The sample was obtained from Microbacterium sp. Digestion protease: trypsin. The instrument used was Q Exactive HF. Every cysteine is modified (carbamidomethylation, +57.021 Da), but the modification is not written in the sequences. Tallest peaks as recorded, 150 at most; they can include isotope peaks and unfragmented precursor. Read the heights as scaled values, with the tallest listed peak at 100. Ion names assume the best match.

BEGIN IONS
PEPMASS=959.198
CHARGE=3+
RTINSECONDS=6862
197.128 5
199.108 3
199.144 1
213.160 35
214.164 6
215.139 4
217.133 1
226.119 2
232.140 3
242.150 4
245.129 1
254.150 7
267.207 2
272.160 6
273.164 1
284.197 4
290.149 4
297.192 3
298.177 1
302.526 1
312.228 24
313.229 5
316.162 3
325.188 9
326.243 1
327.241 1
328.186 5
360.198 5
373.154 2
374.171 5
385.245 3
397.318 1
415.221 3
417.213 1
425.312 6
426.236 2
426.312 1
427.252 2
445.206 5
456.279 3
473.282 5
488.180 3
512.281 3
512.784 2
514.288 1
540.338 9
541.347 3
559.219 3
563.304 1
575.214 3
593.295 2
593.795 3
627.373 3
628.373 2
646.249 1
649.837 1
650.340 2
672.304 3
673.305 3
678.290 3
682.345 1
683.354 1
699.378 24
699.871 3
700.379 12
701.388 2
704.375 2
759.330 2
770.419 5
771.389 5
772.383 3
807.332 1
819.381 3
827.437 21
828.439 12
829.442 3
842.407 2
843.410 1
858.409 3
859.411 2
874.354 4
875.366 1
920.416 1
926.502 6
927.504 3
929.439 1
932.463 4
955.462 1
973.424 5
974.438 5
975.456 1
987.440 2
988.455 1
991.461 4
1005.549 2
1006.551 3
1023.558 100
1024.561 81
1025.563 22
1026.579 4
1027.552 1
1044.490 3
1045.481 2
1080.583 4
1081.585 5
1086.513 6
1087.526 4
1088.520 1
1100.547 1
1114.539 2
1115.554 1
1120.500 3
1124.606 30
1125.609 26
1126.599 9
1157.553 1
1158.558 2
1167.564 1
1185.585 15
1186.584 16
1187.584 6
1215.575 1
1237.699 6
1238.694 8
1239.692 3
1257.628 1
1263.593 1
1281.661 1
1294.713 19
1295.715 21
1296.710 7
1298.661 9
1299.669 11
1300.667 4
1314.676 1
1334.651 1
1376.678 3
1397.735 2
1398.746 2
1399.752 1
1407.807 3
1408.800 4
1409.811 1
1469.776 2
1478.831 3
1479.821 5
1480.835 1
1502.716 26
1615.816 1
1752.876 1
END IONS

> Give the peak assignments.
y2	232.14
y4	360.20
y5	473.28
y7	699.38
y8	770.42
y9	827.44
y10	926.50
y11	1023.56
y11++	512.28
y12	1124.61
y13	1237.70
y14	1294.71
y15	1407.81
y16	1478.83
b2	213.16
b3	312.23
b4	425.31
b5	540.34
b6	627.37
b10	1114.54
b11	1185.59
b12	1298.66
b13	1397.74
y7-NH3	682.35
y11-H2O	1005.55
b11-H2O	1167.56
a4	397.32
int. PV	197.13
int. TP	199.11
int. VV	199.14
int. IT	215.14
int. PQ	226.12
int. ALG	242.15
int. PVG	254.15
int. GIT	272.16
int. ALV	284.20
int. TPV	298.18
int. PVGA	325.19
int. VLD	328.19
int. PQM(+15.99)	373.15
int. LGIT	385.25
int. VLDS	415.22
int. VVLD	427.25
int. PQM(+15.99)D	488.18
int. PQM(+15.99)DA	559.22
int. PQM(+15.99)DAL	672.30
b2 iso1	214.16
int. GIT iso1	273.16
b3 iso1	313.23
b4 iso1	426.31
y11++ iso1	512.78
b6 iso1	628.37
y7-NH3 iso1	683.35
y7 iso1	700.38
y7 iso2	701.39
y9 iso1	828.44
y9 iso2	829.44
y10 iso1	927.50
y11-H2O iso1	1006.55
y11 iso1	1024.56
y11 iso2	1025.56
y12 iso1	1125.61
b11 iso1	1186.58
b11 iso2	1187.58
y13 iso1	1238.69
y13 iso2	1239.69
y14 iso1	1295.72
y14 iso2	1296.71
b12 iso1	1299.67
b12 iso2	1300.67
b13 iso1	1398.75
b13 iso2	1399.75
y15 iso1	1408.80
y15 iso2	1409.81

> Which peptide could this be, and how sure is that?
#1 IVVLDSPQM(+15.99)DALVALGITPVGAPEIGAGR, 90%
Likely co-fragmented peptide: APFEPMPAGVEHIPATIEALEAAMDDR [z=3] - b4 445.21, b6 673.31, y6 678.29, y7 807.33, y8 920.42, y10 1120.50, y14 1502.72